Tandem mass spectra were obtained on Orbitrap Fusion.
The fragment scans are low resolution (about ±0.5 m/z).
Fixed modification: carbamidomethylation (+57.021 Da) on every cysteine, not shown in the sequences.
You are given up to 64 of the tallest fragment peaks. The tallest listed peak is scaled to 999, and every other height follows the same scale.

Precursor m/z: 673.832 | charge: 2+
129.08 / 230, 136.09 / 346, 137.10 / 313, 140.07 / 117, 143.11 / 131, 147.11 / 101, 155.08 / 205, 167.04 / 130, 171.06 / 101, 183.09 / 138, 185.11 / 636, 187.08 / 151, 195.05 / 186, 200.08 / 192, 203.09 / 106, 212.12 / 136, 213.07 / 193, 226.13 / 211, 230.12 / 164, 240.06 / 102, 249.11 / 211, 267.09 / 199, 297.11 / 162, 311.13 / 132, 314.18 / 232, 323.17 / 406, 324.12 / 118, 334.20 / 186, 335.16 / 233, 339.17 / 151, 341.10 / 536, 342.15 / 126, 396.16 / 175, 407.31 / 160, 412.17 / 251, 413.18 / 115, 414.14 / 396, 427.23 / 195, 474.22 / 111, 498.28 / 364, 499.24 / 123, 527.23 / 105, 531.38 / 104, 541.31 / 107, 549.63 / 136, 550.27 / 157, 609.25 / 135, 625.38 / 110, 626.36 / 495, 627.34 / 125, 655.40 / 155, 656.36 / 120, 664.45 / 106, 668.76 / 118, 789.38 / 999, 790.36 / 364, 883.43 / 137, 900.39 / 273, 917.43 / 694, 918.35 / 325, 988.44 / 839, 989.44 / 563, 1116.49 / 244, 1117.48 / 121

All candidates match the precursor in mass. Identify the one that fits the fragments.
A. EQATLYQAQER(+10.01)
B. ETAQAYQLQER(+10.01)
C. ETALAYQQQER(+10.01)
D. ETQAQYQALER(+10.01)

Option D, ETQAQYQALER(+10.01). Totals of matched b and y ions: 4 for A, 7 for B, 4 for C and 10 for D.

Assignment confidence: 0.99
Peaks accounted for: 789.38 y6, 988.44 y8, 917.43 y7, 185.11 y1, 989.44 y8 iso1, 341.10 b3-18, 626.36 y5, 498.28 y4, 790.36 y6 iso1, 136.09 immonium Y, 918.35 y7 iso1, 900.39 y7-17, 412.17 b4-18, 1116.49 y9, 314.18 y2, 427.23 y3, 213.07 b2-18, 297.11 y2-17, 609.25 y5-17 or y10^2, 167.04 y1-18, 627.34 y5 iso1, 499.24 y4 iso1, 1117.48 y9 iso1, 203.09 a2